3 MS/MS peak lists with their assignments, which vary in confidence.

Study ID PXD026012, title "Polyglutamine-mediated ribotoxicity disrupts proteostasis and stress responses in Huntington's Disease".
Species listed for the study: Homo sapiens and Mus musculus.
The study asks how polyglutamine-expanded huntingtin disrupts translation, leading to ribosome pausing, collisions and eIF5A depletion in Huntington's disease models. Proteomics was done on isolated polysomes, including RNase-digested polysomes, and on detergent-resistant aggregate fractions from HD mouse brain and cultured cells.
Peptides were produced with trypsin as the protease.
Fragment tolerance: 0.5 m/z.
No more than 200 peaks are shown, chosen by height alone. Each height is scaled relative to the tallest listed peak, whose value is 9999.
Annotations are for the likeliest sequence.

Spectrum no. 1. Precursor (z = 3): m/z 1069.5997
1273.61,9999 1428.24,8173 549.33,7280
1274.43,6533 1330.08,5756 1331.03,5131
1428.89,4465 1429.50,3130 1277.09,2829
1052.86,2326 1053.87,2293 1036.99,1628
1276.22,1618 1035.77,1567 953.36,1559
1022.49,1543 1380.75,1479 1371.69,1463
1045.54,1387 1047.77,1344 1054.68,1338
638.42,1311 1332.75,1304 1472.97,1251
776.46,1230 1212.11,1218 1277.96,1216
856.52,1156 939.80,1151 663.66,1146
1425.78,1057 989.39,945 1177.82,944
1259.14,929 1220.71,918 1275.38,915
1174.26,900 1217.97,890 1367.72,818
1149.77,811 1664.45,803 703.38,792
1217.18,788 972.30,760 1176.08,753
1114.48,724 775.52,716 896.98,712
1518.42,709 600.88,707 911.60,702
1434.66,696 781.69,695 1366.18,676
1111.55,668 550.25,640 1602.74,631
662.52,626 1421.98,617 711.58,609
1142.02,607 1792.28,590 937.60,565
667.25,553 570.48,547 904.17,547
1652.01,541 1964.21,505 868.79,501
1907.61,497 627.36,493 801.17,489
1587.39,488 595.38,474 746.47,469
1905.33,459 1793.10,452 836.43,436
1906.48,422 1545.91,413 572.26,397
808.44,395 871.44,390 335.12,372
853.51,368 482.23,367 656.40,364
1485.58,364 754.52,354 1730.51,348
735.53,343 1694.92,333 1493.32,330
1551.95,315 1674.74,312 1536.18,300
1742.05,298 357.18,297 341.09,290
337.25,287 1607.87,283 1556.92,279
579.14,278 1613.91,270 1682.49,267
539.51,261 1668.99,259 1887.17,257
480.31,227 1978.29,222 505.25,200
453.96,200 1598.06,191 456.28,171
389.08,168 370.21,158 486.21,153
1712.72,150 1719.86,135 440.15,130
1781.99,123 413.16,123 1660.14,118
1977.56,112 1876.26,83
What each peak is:
- 335.12: y2
- 549.33: y4
- 662.52: y5
- 775.52: y6
- 1276.22: y22++
- 1425.78: y25++
- 357.18: b3
- 656.40: b6
- 1177.82: b11
- 953.36: b17++
- 1052.86: b19++
- 1273.61: b23++
- 1330.08: b24++
- 1380.75: b25++
- 638.42: b6-H2O
- 735.53: b7-H2O
- 1149.77: a11
- 1371.69: b25-H2O++ or b25-NH3++
- 1428.24: b26-H2O++ or b26-NH3++
- 550.25: y4 isotope
ID: [Carbamyl]-SILLSVPLLVVDNKQEIAEAQQLITIC[Carbamidomethyl]R (35%)

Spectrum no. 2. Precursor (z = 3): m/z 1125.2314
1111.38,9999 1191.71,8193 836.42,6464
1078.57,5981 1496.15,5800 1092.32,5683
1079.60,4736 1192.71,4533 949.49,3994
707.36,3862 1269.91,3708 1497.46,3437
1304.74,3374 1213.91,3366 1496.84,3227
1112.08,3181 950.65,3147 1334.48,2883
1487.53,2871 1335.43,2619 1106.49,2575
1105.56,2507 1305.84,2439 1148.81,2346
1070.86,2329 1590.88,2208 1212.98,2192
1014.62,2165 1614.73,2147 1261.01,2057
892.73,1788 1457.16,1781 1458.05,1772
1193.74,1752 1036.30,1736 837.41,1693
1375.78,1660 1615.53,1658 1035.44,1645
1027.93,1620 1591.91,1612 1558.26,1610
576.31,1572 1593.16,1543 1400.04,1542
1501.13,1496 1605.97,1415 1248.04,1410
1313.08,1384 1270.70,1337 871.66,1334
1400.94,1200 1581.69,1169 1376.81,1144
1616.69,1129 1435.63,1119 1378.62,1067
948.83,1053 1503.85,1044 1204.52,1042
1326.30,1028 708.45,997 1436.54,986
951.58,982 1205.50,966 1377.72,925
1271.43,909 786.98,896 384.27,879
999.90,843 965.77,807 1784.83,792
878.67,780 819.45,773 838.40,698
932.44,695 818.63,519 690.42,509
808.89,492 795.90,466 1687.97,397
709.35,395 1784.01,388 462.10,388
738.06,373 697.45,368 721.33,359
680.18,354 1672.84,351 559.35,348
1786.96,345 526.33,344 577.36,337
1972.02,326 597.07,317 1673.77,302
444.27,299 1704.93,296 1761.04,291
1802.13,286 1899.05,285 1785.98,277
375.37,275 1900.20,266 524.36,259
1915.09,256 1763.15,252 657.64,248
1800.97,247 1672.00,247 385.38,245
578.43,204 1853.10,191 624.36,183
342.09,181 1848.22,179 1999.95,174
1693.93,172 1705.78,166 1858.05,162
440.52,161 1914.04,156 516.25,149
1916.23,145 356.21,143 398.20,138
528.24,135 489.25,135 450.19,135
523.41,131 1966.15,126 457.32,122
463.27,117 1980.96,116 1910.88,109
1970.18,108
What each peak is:
- 375.37: y3
- 576.31: y5
- 707.36: y6
- 836.42: y7
- 949.49: y8
- 1078.57: y9
- 1191.71: y10
- 1304.74: y11
- 1375.78: y12
- 1503.85: y13
- 1590.88: y14
- 795.90: y14++
- 1761.04: y16
- 1496.15: y27++
- 1581.69: y28++
- 384.27: b3
- 1784.01: b16
- 892.73: b16++
- 999.90: b18++
- 1035.44: b19++
- 1092.32: b20++
- 1148.81: b21++
- 1212.98: b22++
- 1269.91: b23++
- 1334.48: b24++
- 1400.04: b25++
- 1457.16: b26++
- 1614.73: b29++
- 444.27: y4-H2O
- 559.35: y5-NH3
- 819.45: y7-NH3
- 932.44: y8-NH3
- 385.38: b3 isotope
- 708.45: y6 isotope
- 837.41: y7 isotope
- 1079.60: y9 isotope
- 1192.71: y10 isotope
- 1305.84: y11 isotope
- 1376.81: y12 isotope
- 1591.91: y14 isotope
ID: IVK[Carbamyl]PNGEKPDEFESGISQALLELEMNSDLK (60%); alternatively IVKPNGEK[Carbamyl]PDEFESGISQALLELEMNSDLK (15%); alternatively [Carbamyl]-IVKPNGEKPDEFESGISQALLELEMNSDLK (15%)

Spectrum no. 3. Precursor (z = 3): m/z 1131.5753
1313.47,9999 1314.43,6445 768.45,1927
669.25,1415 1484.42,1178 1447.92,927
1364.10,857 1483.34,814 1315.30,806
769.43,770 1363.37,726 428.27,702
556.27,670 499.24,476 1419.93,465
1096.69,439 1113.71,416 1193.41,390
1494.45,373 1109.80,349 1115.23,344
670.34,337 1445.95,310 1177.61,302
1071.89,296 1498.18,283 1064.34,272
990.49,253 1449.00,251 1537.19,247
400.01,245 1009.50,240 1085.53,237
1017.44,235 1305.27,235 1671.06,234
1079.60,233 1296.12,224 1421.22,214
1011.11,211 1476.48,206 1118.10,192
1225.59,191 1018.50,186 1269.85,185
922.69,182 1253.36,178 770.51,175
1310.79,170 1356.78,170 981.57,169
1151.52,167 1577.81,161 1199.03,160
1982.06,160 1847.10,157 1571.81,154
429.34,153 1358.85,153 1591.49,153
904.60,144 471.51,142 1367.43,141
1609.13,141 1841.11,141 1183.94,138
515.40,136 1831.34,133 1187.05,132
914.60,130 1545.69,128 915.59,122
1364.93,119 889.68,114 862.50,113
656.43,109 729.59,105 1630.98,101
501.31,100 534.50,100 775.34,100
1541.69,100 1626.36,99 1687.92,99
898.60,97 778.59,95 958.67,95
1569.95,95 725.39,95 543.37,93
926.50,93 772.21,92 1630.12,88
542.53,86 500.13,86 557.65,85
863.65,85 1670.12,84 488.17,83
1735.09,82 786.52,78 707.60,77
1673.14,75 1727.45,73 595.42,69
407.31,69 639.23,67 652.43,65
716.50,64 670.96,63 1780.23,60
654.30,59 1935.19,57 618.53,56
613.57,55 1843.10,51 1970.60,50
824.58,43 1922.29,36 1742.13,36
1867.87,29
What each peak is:
- 428.27: y4
- 1313.47: y27++
- 1447.92: y30++
- 499.24: b4
- 556.27: b5
- 669.25: b6
- 768.45: b7
- 1483.34: b30++
- 1017.44: b22-H2O++
- 429.34: y4 isotope
- 500.13: b4 isotope
- 670.34: b6 isotope
- 769.43: b7 isotope
ID: [Carbamyl]-IQDVGLVPM[Oxidation]GGVMSGAVPAAAAQEAVEEDIPIAK (25%); alternatively [Carbamyl]-IQDVGLVPMGGVM[Oxidation]SGAVPAAAAQEAVEEDIPIAK (10%)